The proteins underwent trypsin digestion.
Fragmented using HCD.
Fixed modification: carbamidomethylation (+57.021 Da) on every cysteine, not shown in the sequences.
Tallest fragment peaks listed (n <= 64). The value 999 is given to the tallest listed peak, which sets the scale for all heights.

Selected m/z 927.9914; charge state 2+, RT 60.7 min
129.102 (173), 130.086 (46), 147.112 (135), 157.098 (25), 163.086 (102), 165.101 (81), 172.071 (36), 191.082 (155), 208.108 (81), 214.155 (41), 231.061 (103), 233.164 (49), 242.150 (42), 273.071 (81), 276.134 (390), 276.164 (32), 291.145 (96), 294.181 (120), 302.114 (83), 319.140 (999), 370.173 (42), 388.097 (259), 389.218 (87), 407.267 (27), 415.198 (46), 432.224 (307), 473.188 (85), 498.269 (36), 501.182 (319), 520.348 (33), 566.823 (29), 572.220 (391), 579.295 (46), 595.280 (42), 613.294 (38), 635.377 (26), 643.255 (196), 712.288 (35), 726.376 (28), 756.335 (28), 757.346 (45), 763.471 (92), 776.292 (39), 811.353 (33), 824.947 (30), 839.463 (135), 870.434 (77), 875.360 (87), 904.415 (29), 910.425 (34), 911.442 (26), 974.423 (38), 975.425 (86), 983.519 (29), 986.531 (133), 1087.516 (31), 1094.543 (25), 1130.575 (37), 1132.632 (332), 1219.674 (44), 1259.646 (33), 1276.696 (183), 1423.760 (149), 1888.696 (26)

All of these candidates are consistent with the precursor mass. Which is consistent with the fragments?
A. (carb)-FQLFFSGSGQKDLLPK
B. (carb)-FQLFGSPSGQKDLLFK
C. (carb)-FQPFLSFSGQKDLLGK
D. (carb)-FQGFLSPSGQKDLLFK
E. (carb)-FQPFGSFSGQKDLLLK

Answer B: (carb)-FQLFGSPSGQKDLLFK. b and y ions matched to peaks: 7 for A, 15 for B, 3 for C, 11 for D and 3 for E.

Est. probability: 99%
Fragment assignments: 147.112 -> y1 | 294.181 -> y2 | 407.267 -> y3 | 520.348 -> y4 | 635.377 -> y5 | 763.471 -> y6 | 1132.632 -> y10 | 566.823 -> y10++ | 1219.674 -> y11 | 1276.696 -> y12 | 1423.760 -> y13 | 191.082 -> b1 | 319.140 -> b2 | 432.224 -> b3 | 579.295 -> b4 | 129.102 -> y1-H2O | 130.086 -> y1-NH3 | 1259.646 -> y12-NH3 | 302.114 -> b2-NH3 | 415.198 -> b3-NH3 | 163.086 -> a1 | 291.145 -> a2 | 214.155 -> QL-CO internal | 242.150 -> QL internal | 370.173 -> PSGQ internal | 389.218 -> QLF internal | 498.269 -> PSGQK internal | 613.294 -> PSGQKD internal